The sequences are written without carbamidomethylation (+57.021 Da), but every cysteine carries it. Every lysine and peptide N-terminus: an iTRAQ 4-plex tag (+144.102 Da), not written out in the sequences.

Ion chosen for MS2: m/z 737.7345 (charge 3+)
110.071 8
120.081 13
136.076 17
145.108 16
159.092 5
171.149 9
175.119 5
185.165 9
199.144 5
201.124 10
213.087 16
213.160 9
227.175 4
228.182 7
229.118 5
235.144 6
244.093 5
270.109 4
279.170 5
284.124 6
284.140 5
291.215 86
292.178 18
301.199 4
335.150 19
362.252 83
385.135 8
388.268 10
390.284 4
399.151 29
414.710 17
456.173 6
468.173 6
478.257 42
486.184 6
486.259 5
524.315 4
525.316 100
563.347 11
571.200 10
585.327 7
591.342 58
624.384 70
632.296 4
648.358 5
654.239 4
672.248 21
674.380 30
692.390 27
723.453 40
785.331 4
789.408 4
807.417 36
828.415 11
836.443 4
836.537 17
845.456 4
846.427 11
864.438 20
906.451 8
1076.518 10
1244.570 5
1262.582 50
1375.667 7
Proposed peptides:
1) FWITN(deam)GPDADILVVYAK, probability 99%
Formula: C100[13C]6H159N21[15N]2O28; Calculated mass: 2210.1867 Da; Precursor mass error: -2.3 ppm; Explained intensity: 82%; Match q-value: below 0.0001
Fragment annotation: {"120.081": "Imm-F", "136.076": "Imm-Y", "145.108": "intact tag", "159.092": "Imm-W", "171.149": "VV-CO internal", "185.165": "LV-CO internal", "199.144": "VV internal", "201.124": "DI-CO internal", "213.087": "PD internal", "213.160": "LV internal", "227.175": "IL internal", "229.118": "DI internal", "270.109": "N(deam)GP internal", "284.124": "PDA internal", "291.215": "y1", "292.178": "b1", "362.252": "y2", "385.135": "N(deam)GPD internal", "399.151": "PDAD internal", "478.257": "b2", "524.315": "y8-NH3++", "525.316": "y3", "563.347": "a3", "591.342": "b3", "624.384": "y4", "674.380": "y11++", "692.390": "b4", "723.453": "y5", "789.408": "b5-H2O", "807.417": "b5", "836.443": "a6", "836.537": "y6", "846.427": "b6-H2O", "864.438": "b6", "1076.518": "b8", "1244.570": "b10-H2O", "1262.582": "b10", "1375.667": "b11"}

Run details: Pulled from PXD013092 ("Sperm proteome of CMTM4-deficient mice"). Source organism: Mus musculus. Conditions of this sample: material: sperm; itraq mix: Cmtm4 knockout and wild type. The proteins underwent trypsin digestion. Note that the instrument was Q Exactive.